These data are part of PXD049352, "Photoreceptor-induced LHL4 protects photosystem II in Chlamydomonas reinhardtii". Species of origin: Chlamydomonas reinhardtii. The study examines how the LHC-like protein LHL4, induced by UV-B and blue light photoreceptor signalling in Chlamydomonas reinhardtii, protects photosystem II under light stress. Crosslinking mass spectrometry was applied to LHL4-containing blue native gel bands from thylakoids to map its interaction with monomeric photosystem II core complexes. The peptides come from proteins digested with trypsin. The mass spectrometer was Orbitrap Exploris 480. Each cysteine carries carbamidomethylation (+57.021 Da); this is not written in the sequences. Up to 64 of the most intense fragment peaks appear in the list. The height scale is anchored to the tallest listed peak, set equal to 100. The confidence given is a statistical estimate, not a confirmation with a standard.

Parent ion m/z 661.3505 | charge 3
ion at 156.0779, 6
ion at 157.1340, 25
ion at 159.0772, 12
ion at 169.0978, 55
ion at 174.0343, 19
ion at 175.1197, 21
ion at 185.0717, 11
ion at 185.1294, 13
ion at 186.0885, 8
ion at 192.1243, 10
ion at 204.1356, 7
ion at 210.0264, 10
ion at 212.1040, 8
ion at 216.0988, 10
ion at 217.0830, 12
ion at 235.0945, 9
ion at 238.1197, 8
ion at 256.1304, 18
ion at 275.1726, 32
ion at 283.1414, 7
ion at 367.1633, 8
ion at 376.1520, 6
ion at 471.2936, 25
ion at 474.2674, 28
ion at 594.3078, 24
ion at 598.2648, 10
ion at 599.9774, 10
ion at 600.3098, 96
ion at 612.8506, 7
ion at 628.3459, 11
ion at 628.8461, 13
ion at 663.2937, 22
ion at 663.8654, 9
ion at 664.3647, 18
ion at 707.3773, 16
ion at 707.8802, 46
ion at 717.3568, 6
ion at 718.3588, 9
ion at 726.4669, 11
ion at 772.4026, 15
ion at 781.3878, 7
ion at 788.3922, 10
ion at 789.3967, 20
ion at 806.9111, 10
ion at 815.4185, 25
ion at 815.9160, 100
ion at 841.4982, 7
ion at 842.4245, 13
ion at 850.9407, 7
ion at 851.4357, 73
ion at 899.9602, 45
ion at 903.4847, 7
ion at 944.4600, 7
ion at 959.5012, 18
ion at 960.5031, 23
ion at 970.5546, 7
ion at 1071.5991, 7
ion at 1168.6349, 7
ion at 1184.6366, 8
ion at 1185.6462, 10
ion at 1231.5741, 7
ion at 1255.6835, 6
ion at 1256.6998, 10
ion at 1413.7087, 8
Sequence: LAPASESAANTQDRVPVGAK
Conf.: 0.99
PTMs: none
Chemical formula: C83H140N26O30
Mass error: +3.4 ppm
Explained intensity: 22%
Bonds covered: 11 of 19
From protein: Cyanobacterial-type MPBQ/MSBQ methyltransferase (CHLRE_14g624350v5, Q6WEE4)
Location: 405-424
Precursor neutral mass: 1981.030 Da
Fragment annotation: 275.1726 y3 | 471.2936 y5 | 726.4669 y7 | 841.4982 y8 | 1184.6366 y11 | 1255.6835 y12 | 628.3459 y12++ | 663.8654 y13++ | 707.3773 y14++ | 815.4185 y16++ | 850.9407 y17++ | 599.9774 y18+++ | 185.1294 b2 | 806.9111 y16-NH3++ | 842.4245 y17-NH3++ | 157.1340 a2 | 628.8461 y12++ isotope | 1185.6462 y11 isotope